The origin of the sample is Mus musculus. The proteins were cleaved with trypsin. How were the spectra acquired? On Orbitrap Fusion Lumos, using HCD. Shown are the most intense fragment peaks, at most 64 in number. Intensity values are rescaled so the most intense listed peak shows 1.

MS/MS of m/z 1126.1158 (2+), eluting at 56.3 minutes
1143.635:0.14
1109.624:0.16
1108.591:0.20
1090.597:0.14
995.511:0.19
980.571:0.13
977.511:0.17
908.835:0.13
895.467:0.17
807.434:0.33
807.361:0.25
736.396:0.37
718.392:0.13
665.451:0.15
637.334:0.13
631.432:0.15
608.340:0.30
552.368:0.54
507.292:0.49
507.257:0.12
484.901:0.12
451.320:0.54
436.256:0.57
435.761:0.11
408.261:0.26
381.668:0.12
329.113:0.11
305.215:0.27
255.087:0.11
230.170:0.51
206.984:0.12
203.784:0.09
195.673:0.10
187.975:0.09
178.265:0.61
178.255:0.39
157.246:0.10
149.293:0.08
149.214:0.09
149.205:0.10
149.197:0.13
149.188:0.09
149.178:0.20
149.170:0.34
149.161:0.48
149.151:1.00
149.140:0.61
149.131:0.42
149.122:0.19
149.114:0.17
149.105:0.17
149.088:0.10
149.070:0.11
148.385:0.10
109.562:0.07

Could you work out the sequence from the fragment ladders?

From precursor m/z 1126.1158 and charge 2+, the neutral mass comes to 2250.217 Da.

Series: y; read from: C-terminus; start: water plus a proton (19.018):
y1 451.320: +432.302 = K(+304.21)
y2 552.368: +101.048 = T
y3 665.451: +113.083 = L/I
y? 980.571: +315.120 = a gap (could be E + W, in either order)
y? 1143.635: +163.064 = Y
The gap from the last y ion to the whole peptide (MH+) is 1107.59, which corresponds to residues left unassigned

From the N-terminus, the b series, with one proton (1.007) as its origin:
b1 436.256: +435.249 = M with the terminal +304.21
b2 507.292: +71.036 = A
b3 608.340: +101.048 = T
b4 736.396: +128.056 = Q
b5 807.434: +71.038 = A
b7 995.511: +188.077 = a gap (could be G + M, or S + T, in either order)
b8 1108.591: +113.080 = L/I

That gives (tmtpro)-MATQA{188.077}LY{315.120}LTK(tmtpro); these steps do not settle the rest. Mass does not tell L from I, so L stands for either.

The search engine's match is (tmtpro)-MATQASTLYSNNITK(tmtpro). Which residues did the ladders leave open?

The gap of 188.077 is ST, calculated 188.080.
The gap of 315.120 is SNN, calculated 315.118.
Whole peptide: calculated 2250.218 Da, measured 2250.217.

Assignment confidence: high, 99%
Ion assignments: 451.32 (y1), 552.37 (y2), 665.45 (y3), 980.57 (y6), 1143.64 (y7), 436.26 (b1), 507.29 (b2), 608.34 (b3), 736.40 (b4), 807.43 (b5), 995.51 (b7), 1108.59 (b8), 718.39 (b4-H2O), 977.51 (b7-H2O), 1090.60 (b8-H2O), 408.26 (a1), 305.22 (tag ion)